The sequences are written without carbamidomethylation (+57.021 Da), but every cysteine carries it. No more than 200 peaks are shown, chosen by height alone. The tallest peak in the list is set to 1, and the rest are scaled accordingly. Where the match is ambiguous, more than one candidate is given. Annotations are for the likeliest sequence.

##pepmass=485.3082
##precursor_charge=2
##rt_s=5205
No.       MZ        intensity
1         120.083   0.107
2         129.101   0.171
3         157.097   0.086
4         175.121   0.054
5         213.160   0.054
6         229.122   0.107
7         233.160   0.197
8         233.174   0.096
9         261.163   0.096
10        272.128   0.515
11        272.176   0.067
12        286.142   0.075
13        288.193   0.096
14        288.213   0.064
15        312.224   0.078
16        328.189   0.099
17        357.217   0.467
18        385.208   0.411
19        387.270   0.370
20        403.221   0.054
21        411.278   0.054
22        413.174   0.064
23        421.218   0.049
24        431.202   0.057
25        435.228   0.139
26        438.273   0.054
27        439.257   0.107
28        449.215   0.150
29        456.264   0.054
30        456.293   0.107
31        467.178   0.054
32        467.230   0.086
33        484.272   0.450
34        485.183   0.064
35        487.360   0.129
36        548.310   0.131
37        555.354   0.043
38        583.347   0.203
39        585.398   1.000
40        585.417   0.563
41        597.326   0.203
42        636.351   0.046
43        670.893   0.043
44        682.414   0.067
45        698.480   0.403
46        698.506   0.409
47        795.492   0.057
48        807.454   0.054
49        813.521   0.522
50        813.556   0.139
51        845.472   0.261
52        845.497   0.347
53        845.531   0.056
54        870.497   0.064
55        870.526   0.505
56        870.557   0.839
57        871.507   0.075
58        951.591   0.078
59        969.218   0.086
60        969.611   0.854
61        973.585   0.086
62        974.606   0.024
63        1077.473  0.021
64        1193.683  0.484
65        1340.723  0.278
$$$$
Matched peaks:
* 175.12 = y1
* 387.27 = y3
* 585.42 = y5
* 698.48 = y6
* 813.52 = y7
* 870.53 = y8
* 157.10 = b2
* 272.13 = b3
* 385.21 = b4
* 583.35 = b6
* 682.41 = b7
* 795.49 = b8
* 129.10 = a2
* 555.35 = a6
* 969.61 = p
* 286.14 = GDL internal
* 328.19 = DLV internal
Candidate: VGDLVVVLR
Reliability: almost certain, 99%
Modifications: none
Elemental formula: C44H80N12O12
Bonds covered: 7 of 8
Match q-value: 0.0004
Species: Fasciola hepatica
Measured neutral mass: 968.602 Da
Order taken from the database: none

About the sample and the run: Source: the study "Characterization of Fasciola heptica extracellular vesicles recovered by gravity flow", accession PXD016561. Species sampled: Fasciola hepatica. The study characterises the protein cargo of extracellular vesicles released in vitro by adult Fasciola hepatica and isolated by a gravity flow dialysis method, comparing it with vesicles from differential centrifugation, and tests their immunomodulatory effects on murine dendritic cells. The deposited data are a shotgun proteomics identification of the gravity-flow vesicles. Extracellular vesicles from 5 h adult worm excretory-secretory culture, concentrated by gravity flow dialysis (1000 kDa) and 0.2 µm filtered; in-solution trypsin digestion, C18 stage tip, nanoLC-ESI-MS/MS on Orbitrap Fusion, Mascot/Scaffold search. Sample conditions: material: extracellular vesicles from excretory-secretory products; time: adult stage, 5 h culture; extract: gravity flow dialysis isolation. Digested with trypsin.